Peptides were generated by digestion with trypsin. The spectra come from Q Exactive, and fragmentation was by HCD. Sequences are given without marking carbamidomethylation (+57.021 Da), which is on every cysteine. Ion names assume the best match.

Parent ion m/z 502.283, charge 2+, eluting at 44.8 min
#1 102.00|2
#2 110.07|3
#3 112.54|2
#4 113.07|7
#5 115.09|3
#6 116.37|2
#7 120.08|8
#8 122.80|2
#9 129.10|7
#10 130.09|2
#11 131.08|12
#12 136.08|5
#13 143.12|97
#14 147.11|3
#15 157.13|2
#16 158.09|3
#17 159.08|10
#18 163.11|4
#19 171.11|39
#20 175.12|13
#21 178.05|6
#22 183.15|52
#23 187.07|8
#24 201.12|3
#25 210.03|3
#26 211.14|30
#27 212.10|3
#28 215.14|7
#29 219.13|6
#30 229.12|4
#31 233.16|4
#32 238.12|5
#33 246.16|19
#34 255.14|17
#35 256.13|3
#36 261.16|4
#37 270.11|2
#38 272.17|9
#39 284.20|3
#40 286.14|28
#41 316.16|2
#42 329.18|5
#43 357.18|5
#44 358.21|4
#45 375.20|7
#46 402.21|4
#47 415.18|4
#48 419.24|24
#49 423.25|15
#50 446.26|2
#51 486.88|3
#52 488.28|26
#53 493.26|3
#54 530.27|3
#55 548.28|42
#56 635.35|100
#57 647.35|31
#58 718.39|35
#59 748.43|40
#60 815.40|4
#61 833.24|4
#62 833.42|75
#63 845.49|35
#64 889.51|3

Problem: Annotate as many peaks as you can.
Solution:
175.12: y1
246.16: y2
375.20: y3
488.28: y4
635.35: y5
748.43: y6
845.49: y7
423.25: y7 2+
159.08: b2
256.13: b3
158.09: y1-NH3
238.12: b3-H2O
131.08: a2
358.21: internal PLF
120.08: immonium F

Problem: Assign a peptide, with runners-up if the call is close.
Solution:
* GTPLFIEAR [almost certain, 99%]
Probable second peptide in the scan: GIDAVEFPR (2+), giving b2 171.11, y2 272.17, b3 286.14, b4 357.18, y3 419.24, y4 548.28, y5 647.35, y6 718.39, y7 833.42